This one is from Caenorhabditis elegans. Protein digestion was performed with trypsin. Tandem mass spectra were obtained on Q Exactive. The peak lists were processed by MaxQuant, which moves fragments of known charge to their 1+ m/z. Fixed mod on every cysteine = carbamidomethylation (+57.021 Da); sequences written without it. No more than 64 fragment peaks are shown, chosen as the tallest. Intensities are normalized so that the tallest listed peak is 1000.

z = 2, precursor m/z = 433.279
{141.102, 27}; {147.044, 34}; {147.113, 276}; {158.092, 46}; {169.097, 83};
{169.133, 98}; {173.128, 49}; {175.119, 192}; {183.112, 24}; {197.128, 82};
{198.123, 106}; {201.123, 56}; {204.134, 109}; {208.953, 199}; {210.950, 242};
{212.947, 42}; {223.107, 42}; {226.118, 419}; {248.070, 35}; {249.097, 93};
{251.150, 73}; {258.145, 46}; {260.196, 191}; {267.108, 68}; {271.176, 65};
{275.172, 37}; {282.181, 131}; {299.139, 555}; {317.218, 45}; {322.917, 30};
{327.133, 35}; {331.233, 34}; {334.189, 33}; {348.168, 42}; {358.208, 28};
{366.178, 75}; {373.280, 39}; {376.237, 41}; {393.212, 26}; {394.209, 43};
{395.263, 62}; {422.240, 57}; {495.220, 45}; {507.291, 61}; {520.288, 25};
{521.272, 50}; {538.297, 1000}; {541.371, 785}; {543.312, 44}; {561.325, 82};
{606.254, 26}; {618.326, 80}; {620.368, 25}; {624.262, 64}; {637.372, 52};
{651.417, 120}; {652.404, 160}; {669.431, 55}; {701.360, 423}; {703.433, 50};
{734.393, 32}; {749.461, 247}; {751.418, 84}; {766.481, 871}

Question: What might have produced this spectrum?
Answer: VPQPAILK
Conf.: 0.99
Close rivals: none close

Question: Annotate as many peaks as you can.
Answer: 147.113 is y1 | 169.133 is a2 | 197.128 is b2 | 260.196 is y2 | 282.181 is internal-PAI | 373.280 is y3 | 394.209 is internal-PQPA | 395.263 is internal-PAIL | 422.240 is b4 | 507.291 is internal-PQPAI | 541.371 is y5 | 652.404 is y6-NH3 | 669.431 is y6 | 749.461 is y7-NH3 | 766.481 is y7

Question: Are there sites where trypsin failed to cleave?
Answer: None.

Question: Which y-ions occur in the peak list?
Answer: y1, y2, y3, y5, y6 and y7.

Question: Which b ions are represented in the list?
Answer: b2 and b4.